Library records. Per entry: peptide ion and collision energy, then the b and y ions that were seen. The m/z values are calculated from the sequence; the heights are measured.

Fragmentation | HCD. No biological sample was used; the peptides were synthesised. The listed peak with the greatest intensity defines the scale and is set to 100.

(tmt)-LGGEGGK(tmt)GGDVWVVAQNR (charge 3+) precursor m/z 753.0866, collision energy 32
175.119 Th / 16 = y1
289.162 Th / 2 = y2
343.254 Th / 17 = b1
400.276 Th / 4 = b2
417.220 Th / 4 = y3
457.297 Th / 3 = b3
488.258 Th / 10 = y4
529.324 Th / 8 = b7 2+
557.835 Th / 5 = b8 2+
586.340 Th / 14 = b4
587.326 Th / 15 = y5
643.361 Th / 9 = b5
643.859 Th / 100 = b10 2+
686.394 Th / 9 = y6
693.393 Th / 25 = b11 2+
700.383 Th / 3 = b6
779.439 Th / 3 = y12 2+
786.433 Th / 32 = b12 2+
807.949 Th / 4 = y13 2+
835.967 Th / 37 = b13 2+
836.460 Th / 46 = y14 2+
872.474 Th / 12 = y7
885.501 Th / 22 = b14 2+
900.981 Th / 3 = y15 2+
921.020 Th / 14 = b15 2+
929.492 Th / 8 = y16 2+
958.003 Th / 38 = y17 2+
971.542 Th / 37 = y8
985.049 Th / 7 = b16 2+
1042.070 Th / 17 = b17 2+
1086.569 Th / 3 = y9
1143.591 Th / 3 = y10
1200.612 Th / 6 = y11
1286.710 Th / 1 = b10

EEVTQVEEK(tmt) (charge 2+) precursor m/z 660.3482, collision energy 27
259.092 Th / 24 = b2
358.161 Th / 17 = b3
376.276 Th / 23 = y1
431.248 Th / 6 = y5 2+
459.209 Th / 8 = b4
481.771 Th / 8 = y6 2+
505.318 Th / 26 = y2
531.306 Th / 7 = y7 2+
587.267 Th / 16 = b5
634.361 Th / 100 = y3
686.336 Th / 10 = b6
733.429 Th / 57 = y4
861.488 Th / 20 = y5
962.536 Th / 28 = y6

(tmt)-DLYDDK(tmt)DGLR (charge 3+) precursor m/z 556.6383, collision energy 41
175.119 Th / 61 = y1
288.203 Th / 4 = y2
345.197 Th / 11 = b1
345.224 Th / 100 = y3
409.258 Th / 30 = y5 2+
458.281 Th / 36 = b2
460.251 Th / 5 = y4
466.772 Th / 31 = y6 2+
524.285 Th / 3 = y7 2+
604.832 Th / 9 = b6 2+
605.817 Th / 6 = y8 2+
621.345 Th / 16 = b3
662.359 Th / 77 = y9 2+
690.856 Th / 33 = b8 2+
736.371 Th / 30 = b4
747.398 Th / 12 = b9 2+
851.398 Th / 28 = b5
1047.563 Th / 1 = y7

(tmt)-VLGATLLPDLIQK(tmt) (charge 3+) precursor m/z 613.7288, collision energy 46
329.239 Th / 37 = b1
376.276 Th / 64 = y1
442.323 Th / 24 = b2
499.344 Th / 36 = b3
504.334 Th / 63 = y2
570.381 Th / 57 = b4
617.418 Th / 23 = y3
671.429 Th / 100 = b5
730.502 Th / 9 = y4
784.513 Th / 36 = b6
845.529 Th / 7 = y5
897.597 Th / 9 = b7
942.582 Th / 13 = y6
1109.677 Th / 4 = b9

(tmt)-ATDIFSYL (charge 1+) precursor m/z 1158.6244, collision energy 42
301.207 Th / 18 = b1
402.255 Th / 9 = b2
517.282 Th / 100 = b3
630.366 Th / 9 = b4
777.434 Th / 3 = b5